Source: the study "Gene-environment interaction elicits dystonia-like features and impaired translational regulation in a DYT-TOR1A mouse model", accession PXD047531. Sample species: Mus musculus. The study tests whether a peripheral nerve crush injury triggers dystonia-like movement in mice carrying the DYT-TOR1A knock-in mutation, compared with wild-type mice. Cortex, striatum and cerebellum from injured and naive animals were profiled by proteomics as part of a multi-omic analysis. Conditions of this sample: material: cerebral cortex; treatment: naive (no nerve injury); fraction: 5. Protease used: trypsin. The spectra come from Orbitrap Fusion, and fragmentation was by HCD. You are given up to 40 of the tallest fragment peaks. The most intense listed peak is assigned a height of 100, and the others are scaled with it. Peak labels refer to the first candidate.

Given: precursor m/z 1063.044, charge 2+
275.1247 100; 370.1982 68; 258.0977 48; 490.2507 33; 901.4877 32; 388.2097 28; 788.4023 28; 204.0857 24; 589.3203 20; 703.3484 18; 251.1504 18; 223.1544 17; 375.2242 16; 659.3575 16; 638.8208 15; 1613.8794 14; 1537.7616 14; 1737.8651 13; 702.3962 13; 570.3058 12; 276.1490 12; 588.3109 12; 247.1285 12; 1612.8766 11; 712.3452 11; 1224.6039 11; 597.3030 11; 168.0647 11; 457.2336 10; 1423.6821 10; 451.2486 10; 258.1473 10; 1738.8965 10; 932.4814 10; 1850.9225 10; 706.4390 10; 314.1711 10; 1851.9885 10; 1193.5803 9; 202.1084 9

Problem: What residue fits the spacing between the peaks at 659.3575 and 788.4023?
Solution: The peaks are 129.0448 apart, matching glutamate (E) with residue mass 129.0426.

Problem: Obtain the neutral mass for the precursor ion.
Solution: 2124.073 Da, the result of (m/z minus 1.00728) times 2.

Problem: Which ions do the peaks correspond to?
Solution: 223.1544: int. HI-CO, 247.1285: a2, 251.1504: int. HI, 258.1473: y2-H2O, 275.1247: b2, 314.1711: int. IAE, 370.1982: b3-H2O, 375.2242: y3, 388.2097: b3, 457.2336: b4-H2O, 490.2507: y4, 570.3058: b5-H2O, 589.3203: y5, 597.3030: b10²⁺, 638.8208: b11-H2O²⁺, 659.3575: b6, 702.3962: y6, 703.3484: b12-H2O²⁺, 712.3452: b12²⁺, 788.4023: b7, 901.4877: b8, 932.4814: y8, 1193.5803: b10, 1224.6039: y10, 1423.6821: b12, 1537.7616: y13, 1737.8651: y15

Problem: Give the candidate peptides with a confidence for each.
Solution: HHISIAEIYETELVDVEK - 99%

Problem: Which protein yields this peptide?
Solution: Alpha-soluble NSF attachment protein (Napa, Q9DB05), residues 123 to 140.